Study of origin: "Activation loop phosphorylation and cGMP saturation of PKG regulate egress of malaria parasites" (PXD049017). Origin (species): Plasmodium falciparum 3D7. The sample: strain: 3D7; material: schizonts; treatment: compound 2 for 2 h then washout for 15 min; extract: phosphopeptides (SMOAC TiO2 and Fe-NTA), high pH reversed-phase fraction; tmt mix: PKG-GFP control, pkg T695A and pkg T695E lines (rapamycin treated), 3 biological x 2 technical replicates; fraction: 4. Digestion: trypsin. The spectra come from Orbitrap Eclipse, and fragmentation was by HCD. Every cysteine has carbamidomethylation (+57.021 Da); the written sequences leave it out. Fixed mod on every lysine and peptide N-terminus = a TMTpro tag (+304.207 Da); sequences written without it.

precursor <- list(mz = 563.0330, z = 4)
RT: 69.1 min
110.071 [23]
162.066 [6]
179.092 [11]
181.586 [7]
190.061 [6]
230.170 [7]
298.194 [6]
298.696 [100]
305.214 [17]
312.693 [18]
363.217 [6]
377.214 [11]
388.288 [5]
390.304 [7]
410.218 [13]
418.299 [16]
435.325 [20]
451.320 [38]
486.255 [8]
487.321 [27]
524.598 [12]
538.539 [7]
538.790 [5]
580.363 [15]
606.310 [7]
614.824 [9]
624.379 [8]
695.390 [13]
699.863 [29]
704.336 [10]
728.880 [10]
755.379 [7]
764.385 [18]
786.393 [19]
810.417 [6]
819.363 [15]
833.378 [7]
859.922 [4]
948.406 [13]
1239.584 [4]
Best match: LS[Phospho]HEGFRDIDDEK
Confidence: firm
Modifications: phosphorylation on S2
Elemental formula: C82[13C]14H152N21[15N]4O34P
Monoisotopic mass: 2248.1022 Da
Explained intensity: 53%
Cleavages seen: 7 of 12
Protein match: 26S protease regulatory subunit 6A, putative (PF3D7_1130400, Q8II60)
Species: Plasmodium falciparum
Fragment annotation: 451.320 = y1; 699.863 = y9²⁺; 487.321 = b2-H3PO4; 110.071 = immonium H; 786.393 = b11-H3PO4²⁺; 312.693 = b3-H3PO4²⁺; 764.385 = y10²⁺; 305.214 = cleaved tag; 418.299 = b1; 580.363 = y2; 695.390 = y3; 377.214 = b4-H3PO4²⁺; 728.880 = b10-H3PO4²⁺; 614.824 = b8-H3PO4²⁺; 624.379 = b3-H3PO4; 755.379 = y10-H2O²⁺; 390.304 = a1; 538.539 = precursor-H3PO4⁴⁺; 810.417 = y4; 538.790 = precursor-H3PO4⁴⁺ isotope